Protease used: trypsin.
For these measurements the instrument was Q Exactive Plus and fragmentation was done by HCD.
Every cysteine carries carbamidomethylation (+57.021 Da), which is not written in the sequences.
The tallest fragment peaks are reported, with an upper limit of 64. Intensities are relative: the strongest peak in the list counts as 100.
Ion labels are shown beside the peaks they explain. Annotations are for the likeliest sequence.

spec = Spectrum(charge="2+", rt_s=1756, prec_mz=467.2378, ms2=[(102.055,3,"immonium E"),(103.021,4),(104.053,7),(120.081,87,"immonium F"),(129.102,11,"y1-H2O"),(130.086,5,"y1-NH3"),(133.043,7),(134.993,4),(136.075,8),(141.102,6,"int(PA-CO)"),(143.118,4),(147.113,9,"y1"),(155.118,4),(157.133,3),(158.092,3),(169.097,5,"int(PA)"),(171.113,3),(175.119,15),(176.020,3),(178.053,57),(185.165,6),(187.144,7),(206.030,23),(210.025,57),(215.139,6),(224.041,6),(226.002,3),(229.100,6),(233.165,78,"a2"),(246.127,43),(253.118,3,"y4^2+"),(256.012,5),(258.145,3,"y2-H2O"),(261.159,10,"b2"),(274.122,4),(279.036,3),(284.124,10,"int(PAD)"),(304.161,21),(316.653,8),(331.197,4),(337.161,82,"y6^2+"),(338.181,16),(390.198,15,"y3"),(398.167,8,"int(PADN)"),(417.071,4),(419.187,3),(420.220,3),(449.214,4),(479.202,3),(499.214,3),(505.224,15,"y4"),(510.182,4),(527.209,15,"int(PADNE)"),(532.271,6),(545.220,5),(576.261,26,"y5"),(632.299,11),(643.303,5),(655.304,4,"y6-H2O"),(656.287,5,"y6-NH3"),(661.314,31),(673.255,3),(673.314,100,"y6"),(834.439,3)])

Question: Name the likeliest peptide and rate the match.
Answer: LFPADNEK - 95%

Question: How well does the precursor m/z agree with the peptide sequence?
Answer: The theoretical m/z is 467.2374, which gives an error of +0.7 ppm.

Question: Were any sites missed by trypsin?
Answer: Missed cleavages: none.

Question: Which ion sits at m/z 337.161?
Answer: The peak at m/z 337.161 is the ion y6^2+, which here means the last 6 residues (PADNEK), charge 2+.

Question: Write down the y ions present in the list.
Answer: y1, y3, y4, y5 and y6.